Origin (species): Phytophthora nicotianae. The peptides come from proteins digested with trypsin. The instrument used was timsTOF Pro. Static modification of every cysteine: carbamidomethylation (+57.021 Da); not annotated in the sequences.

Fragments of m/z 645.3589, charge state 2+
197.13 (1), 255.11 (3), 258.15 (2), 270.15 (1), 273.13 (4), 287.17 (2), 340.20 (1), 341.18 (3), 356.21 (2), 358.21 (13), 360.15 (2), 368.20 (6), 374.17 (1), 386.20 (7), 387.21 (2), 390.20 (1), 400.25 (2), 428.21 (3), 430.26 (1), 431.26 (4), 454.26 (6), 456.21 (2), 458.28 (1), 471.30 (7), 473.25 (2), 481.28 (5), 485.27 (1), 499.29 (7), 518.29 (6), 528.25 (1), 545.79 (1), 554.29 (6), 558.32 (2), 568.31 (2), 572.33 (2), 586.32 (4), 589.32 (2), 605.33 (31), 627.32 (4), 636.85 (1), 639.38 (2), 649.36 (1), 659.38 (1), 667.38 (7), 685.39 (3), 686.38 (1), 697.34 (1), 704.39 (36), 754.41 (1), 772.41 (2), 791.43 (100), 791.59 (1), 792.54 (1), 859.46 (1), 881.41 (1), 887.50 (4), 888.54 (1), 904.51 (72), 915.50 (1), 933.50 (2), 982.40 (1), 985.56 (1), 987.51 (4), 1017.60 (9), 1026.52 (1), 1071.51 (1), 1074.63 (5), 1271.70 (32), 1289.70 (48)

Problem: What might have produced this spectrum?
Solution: AGSGLLSVSSGQVK [firm]

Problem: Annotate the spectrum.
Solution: 791.43 -> y8, 904.51 -> y9, 1289.70 -> precursor, 704.39 -> y7, 605.33 -> y6, 358.21 -> a5, 1017.60 -> y10, 386.20 -> b5, 499.29 -> b6, 667.38 -> b8-H2O, 471.30 -> a6, 368.20 -> b5-H2O, 518.29 -> y5, 1074.63 -> y11, 481.28 -> b6-H2O, 586.32 -> b7, 431.26 -> y4, 887.50 -> y9-NH3, 685.39 -> b8, 255.11 -> b4-H2O, 572.33 -> y12-H2O 2+, 772.41 -> b9, 568.31 -> b7-H2O, 387.21 -> y8-H2O 2+, 360.15 -> internal-SSGQ, 1026.52 -> b12-H2O, 686.38 -> y7-H2O, 636.85 -> precursor-NH3 2+, 859.46 -> b10, 754.41 -> b9-H2O

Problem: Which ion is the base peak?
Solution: You are looking at y8 at m/z 791.43, which corresponds to the last 8 residues (SVSSGQVK), charge 1+.

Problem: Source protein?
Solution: Uncharacterized protein (AM587_10008587, A0A0W8DW95), residues 326 to 339; it is shared, with other genes numbering 3.

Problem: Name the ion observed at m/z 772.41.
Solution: m/z 772.41 is identified as b9, representing the first 9 residues (AGSGLLSVS), charge 1+.